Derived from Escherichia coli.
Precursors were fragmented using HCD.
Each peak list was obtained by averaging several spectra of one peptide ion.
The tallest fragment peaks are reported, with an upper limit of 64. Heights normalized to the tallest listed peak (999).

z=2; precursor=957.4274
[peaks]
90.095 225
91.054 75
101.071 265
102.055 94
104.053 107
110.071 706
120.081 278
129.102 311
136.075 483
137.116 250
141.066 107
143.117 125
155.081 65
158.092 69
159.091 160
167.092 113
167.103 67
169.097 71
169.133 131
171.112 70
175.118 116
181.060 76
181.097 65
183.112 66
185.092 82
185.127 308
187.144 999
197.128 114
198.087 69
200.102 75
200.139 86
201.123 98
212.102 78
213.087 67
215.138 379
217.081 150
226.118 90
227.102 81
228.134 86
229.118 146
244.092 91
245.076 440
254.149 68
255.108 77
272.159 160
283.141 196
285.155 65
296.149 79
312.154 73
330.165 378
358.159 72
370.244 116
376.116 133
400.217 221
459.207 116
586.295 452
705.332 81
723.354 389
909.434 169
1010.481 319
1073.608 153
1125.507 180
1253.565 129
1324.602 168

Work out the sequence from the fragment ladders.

With a charge of 2+, the precursor at m/z 957.4274 amounts to 1912.840 Da as a neutral molecule.

y-ion series, C-terminus onward, starting at 19.018 (water plus a proton):
y1 185.127: +166.109 = R(+10.01)
y2 272.159: +87.032 = S
y3 400.217: +128.058 = Q
y4 586.295: +186.078 = W
y5 723.354: +137.059 = H
y6 909.434: +186.080 = W
y7 1010.481: +101.047 = T
y8 1125.507: +115.026 = D
y9 1253.565: +128.058 = Q
y10 1324.602: +71.037 = A
Gap between the last y ion and the whole peptide (MH+): 589.25 = unidentified residues

From the N-terminus, the b series, with one proton (1.007) as its origin:
b2 215.138: +214.131 = a gap that fits L/I + T (order open)
b3 330.165: +115.027 = D
b4 459.207: +129.042 = E

From b 459.207, y 1324.602 and the neutral mass: 131.05 = M

So far the sequence reads [214.131]DEMAQDTWHWQSR(+10), with masses in place of the unread parts.

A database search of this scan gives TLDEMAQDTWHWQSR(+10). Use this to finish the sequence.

- TL: calculated 214.132, observed 214.131
Whole peptide: calculated 1912.840 Da, measured 1912.840.

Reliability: 0.99
Fragment matches: 187.144: a_2, 110.071: immonium H, 586.295: y_4, 245.076: internal-DE, 723.354: y_5, 215.138: b_2, 330.165: b_3, 1010.481: y_7, 185.127: y_1, 101.071: immonium Q, 400.217: y_3, 1125.507: y_8, 909.434: y_6, 1324.602: y_10, 272.159: y_2, 159.091: immonium W, 217.081: internal-DT, 229.118: internal-LD, 376.116: internal-DEM, 1253.565: y_9, 459.207: b_4, 197.128: b_2-H2O, 104.053: immonium M, 201.123: internal-LD-CO, 102.055: immonium E, 244.092: internal-QD, 200.102: internal-AQ, 312.154: b_3-H2O, 358.159: internal-LDE, 254.149: y_2-H2O